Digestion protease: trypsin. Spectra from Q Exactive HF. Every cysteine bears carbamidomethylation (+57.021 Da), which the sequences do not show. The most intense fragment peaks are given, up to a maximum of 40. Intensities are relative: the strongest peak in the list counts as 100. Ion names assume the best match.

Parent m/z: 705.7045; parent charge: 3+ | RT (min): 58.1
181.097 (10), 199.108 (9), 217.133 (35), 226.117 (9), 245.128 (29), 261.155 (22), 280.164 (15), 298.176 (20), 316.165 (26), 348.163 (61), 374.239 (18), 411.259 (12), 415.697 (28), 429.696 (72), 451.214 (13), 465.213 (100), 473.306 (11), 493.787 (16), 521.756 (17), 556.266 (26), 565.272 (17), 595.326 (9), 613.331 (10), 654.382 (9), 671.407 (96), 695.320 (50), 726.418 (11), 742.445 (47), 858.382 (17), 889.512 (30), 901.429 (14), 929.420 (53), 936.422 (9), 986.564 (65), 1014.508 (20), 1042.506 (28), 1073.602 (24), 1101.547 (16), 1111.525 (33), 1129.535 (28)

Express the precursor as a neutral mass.
The expression (m/z − 1.00728) × 3 evaluates to 2114.092 Da.

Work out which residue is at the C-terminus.
Lysine [K].

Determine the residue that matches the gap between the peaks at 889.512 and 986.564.
The difference is 97.052, which corresponds to proline (P), residue mass 97.053.

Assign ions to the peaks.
[(181.10, "PT-H2O internal"), (199.11, "PT internal"), (217.13, "PF-CO internal"), (245.13, "PF internal"), (261.16, "y2"), (280.16, "LSP-H2O internal"), (298.18, "LSP internal"), (316.17, "PFA internal"), (348.16, "b6++"), (374.24, "y3"), (411.26, "PTVL internal"), (429.70, "b7++"), (465.21, "b8++"), (473.31, "y4"), (493.79, "y9++"), (521.76, "b9++"), (556.27, "b10-H2O++"), (565.27, "b10++"), (613.33, "PFAPTV internal"), (654.38, "y6-NH3"), (671.41, "y6"), (695.32, "b6"), (742.45, "y7"), (858.38, "b7"), (889.51, "y8"), (901.43, "a8"), (929.42, "b8"), (986.56, "y9"), (1014.51, "a9"), (1042.51, "b9"), (1073.60, "y10"), (1101.55, "a10"), (1111.53, "b10-H2O"), (1129.54, "b10")]

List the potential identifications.
1) TANRHDYALSPFAPTVLNK: very strong, 99%

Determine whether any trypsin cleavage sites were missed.
1, after R4.